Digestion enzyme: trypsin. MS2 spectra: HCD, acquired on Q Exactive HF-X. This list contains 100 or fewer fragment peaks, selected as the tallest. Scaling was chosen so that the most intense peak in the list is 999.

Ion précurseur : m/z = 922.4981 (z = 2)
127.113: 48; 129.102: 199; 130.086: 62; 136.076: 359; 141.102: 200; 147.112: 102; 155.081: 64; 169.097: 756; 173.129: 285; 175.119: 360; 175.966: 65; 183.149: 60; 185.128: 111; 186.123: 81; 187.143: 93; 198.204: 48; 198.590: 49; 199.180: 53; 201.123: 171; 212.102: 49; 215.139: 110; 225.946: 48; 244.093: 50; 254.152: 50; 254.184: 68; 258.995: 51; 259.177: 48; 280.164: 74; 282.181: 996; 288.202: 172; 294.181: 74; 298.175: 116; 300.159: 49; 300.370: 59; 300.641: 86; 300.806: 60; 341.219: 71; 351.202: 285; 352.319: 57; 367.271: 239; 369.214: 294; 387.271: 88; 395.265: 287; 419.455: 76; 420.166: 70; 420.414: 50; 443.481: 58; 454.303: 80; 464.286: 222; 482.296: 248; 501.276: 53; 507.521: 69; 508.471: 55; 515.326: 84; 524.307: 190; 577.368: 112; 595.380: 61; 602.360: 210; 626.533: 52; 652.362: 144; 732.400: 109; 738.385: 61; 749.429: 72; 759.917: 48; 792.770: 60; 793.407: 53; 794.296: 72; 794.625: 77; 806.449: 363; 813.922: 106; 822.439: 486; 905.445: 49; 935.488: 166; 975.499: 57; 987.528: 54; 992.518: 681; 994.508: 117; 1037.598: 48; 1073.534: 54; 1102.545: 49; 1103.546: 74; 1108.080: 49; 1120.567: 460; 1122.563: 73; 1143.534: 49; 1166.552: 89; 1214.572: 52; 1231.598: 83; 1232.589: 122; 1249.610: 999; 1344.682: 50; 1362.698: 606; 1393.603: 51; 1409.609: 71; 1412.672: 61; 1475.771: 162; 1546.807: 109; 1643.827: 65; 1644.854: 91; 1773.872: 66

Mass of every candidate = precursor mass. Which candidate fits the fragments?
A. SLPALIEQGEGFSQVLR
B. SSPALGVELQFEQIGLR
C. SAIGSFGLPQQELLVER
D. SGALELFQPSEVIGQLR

A

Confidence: confident
Marked peaks: 141.102 (internal PA-CO) | 169.097 (internal PA) | 173.129 (a2) | 175.119 (y1) | 185.128 (internal AL) | 201.123 (b2) | 244.093 (internal GEG) | 280.164 (b3-H2O) | 282.181 (internal LPA) | 288.202 (y2) | 298.175 (b3) | 341.219 (a4) | 351.202 (b4-H2O) | 369.214 (b4) | 387.271 (y3) | 395.265 (internal LPAL) | 454.303 (a5) | 464.286 (b5-H2O) | 482.296 (b5) | 515.326 (y4) | 524.307 (internal PALIE) | 577.368 (b6-H2O) | 595.380 (b6) | 602.360 (y5) | 652.362 (internal PALIEQ) | 732.400 (y6-NH3) | 738.385 (y13++) | 749.429 (y6) | 806.449 (y7) | 813.922 (y15-NH3++) | 822.439 (y15++) | 935.488 (y8) | 975.499 (y9-NH3) | 992.518 (y9) | 1103.546 (y10-NH3) | 1120.567 (y10) | 1231.598 (y11-H2O) | 1232.589 (y11-NH3) | 1249.610 (y11) | 1344.682 (y12-H2O) | 1362.698 (y12) | 1475.771 (y13) | 1546.807 (y14)